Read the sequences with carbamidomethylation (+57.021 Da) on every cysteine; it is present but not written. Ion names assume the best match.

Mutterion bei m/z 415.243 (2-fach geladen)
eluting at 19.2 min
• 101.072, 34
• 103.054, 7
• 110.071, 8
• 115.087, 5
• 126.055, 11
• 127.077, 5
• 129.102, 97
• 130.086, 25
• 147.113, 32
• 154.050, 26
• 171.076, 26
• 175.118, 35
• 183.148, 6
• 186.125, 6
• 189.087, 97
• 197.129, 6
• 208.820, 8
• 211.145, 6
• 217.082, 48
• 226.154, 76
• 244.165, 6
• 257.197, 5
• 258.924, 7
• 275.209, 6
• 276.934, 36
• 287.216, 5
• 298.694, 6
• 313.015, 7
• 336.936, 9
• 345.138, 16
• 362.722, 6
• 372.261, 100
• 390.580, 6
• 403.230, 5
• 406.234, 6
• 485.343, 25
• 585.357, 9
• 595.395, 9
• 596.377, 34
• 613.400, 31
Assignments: y1 147.113 | y2 275.209 | y3 372.261 | y4 485.343 | y5 613.400 | b2 217.082 | b3 345.138 | y1-H2O 129.102 | y1-NH3 130.086 | y2-H2O 257.197 | y5-NH3 596.377 | y5-NH3++ 298.694 | y6-H2O++ 362.722 | a2 189.087 | parent-H2O++ 406.234 | int LP-CO 183.148 | int LP 211.145 | int PK 226.154 | immonium Q 101.072
Best hit: SEQLPKK
Confidence: 0.99
Mods: none; Formula: C36H64N10O12; Protein's organism: Homo sapiens; Observed mass: 828.471 Da; Residues whose order the peaks leave open: S1-E2

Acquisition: Biological source: Homo sapiens. Sample conditions: run type: fraction series; material: kidney cortex biopsy, pooled; fraction: gel slice 18. Digestion protease: trypsin. Measured on Q Exactive HF.